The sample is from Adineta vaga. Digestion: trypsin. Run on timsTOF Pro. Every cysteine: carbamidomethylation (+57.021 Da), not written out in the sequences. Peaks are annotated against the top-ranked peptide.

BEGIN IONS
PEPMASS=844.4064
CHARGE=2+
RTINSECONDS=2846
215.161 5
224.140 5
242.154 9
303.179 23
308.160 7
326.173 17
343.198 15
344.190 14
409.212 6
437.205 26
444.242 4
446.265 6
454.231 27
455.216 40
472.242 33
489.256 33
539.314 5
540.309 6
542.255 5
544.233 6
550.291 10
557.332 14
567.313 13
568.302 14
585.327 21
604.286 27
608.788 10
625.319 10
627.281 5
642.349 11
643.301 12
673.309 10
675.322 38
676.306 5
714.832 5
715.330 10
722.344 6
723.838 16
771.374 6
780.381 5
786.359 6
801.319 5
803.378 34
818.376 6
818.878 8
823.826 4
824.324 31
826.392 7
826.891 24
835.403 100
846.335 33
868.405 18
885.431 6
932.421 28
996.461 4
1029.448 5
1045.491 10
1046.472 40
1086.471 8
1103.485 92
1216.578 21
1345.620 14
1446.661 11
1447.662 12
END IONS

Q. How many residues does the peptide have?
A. Residues: 15.

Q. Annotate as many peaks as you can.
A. 303.179 [y3 +AGR] | 489.256 [y4 +W] | 604.286 [y5 +D] | 675.322 [y6 +A] | 803.378 [y7 +Q] | 932.421 [y8 +E] | 1046.472 [y9 +N] | 1103.485 [y10 +G] | 1216.578 [y11 +L] | 608.788 [y11²⁺] | 1345.620 [y12 +E] | 673.309 [y12²⁺] | 1446.661 [y13 +T] | 723.838 [y13²⁺] | 780.381 [y14²⁺ +L] | 242.154 [b2 +QL] | 343.198 [b3 +T] | 472.242 [b4 +E] | 585.327 [b5 +L] | 642.349 [b6 +G] | 885.431 [b8 +NE] | 786.359 [y7-NH3] | 1029.448 [y9-NH3] | 1086.471 [y10-NH3] | 714.832 [y13-H2O²⁺] | 715.330 [y13-NH3²⁺] | 771.374 [y14-H2O²⁺] | 224.140 [b2-H2O] | 326.173 [b3-NH3] | 454.231 [b4-H2O] | 455.216 [b4-NH3] | 567.313 [b5-H2O] | 568.302 [b5-NH3] | 625.319 [b6-NH3] | 868.405 [b8-NH3] | 996.461 [b9-NH3] | 557.332 [a5] | 835.403 [p-H2O²⁺] | 1447.662 [y13 iso1]

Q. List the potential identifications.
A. QLTELGNEQADWAGR (0.99)

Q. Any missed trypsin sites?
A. No missed cleavages.

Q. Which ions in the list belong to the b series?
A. b2, b3, b4, b5, b6 and b8.

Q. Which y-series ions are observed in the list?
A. y3, y4, y5, y6, y7, y8, y9, y10, y11, y12, y13 and y14.

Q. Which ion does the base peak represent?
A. It is p-H2O²⁺ at m/z 835.403: the whole peptide after loss of water.